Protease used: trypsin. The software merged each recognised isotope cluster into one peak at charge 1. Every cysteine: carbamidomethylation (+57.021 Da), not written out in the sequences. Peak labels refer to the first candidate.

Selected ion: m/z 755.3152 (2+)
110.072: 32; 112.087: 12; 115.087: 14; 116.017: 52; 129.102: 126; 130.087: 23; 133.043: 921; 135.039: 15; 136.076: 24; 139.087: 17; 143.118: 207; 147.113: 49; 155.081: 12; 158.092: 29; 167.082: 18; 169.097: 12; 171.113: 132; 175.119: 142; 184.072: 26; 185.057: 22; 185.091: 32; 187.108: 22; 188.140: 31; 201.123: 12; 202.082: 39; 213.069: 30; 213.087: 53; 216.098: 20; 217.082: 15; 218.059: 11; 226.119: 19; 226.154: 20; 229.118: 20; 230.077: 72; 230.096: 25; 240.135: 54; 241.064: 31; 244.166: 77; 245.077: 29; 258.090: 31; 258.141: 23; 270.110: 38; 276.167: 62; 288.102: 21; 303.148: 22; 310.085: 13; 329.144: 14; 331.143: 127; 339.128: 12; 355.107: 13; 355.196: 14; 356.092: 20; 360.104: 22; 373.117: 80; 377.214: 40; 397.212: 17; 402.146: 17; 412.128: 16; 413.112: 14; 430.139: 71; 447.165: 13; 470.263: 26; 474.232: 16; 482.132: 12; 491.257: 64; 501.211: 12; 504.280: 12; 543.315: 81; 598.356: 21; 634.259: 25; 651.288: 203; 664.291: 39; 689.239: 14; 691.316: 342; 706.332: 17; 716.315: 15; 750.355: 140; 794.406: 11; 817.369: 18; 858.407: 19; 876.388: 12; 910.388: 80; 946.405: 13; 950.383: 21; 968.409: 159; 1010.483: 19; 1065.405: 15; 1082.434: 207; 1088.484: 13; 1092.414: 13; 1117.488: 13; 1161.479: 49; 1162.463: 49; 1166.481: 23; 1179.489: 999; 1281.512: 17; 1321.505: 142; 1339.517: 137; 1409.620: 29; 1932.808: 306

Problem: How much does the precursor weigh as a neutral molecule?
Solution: From (m/z − 1.00728) × 2 we get 1508.616 Da.

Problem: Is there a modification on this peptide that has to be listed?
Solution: No, there is none to report.

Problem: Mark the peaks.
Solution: 175.12 is y1 +R; 276.17 is y2 +T; 377.21 is y3 +T; 491.26 is y4 +N; 651.29 is y5 +C; 750.36 is y6 +V; 910.39 is y7 +C; 1082.43 is y9 +DG; 1179.49 is y10 +P; 1339.52 is y11 +C; 171.11 is b2 +AV; 331.14 is b3 +C; 158.09 is y1-17; 474.23 is y4-17; 634.26 is y5-17; 950.38 is y8-17; 1065.41 is y9-17; 1161.48 is y10-18; 1162.46 is y10-17; 1321.51 is y11-18; 143.12 is a2; 303.15 is a3; 185.09 is internal PD-28; 213.09 is internal PD; 216.10 is internal NT; 218.06 is internal GC; 230.10 is internal CP-28; 258.09 is internal CP; 270.11 is internal PDG; 373.12 is internal CPD; 430.14 is internal CPDG; 689.24 is internal PDGCVC; 112.09 is imm R-17; 133.04 is imm C(cam)

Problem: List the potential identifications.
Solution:
- AVCPDGCVCNTTR (high)

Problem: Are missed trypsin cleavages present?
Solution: No.

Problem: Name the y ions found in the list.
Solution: y1, y2, y3, y4, y5, y6, y7, y9, y10 and y11.

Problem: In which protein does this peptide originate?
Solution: SFRICE_029893 (SFRICE_029893, A0A2H1WSE2, Spodoptera frugiperda), residues 34 to 46 (other genes whose proteins hold it: 1).

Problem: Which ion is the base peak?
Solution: The peak at m/z 1179.489 is y10: the last 10 residues (PDGCVCNTTR), charge 1+.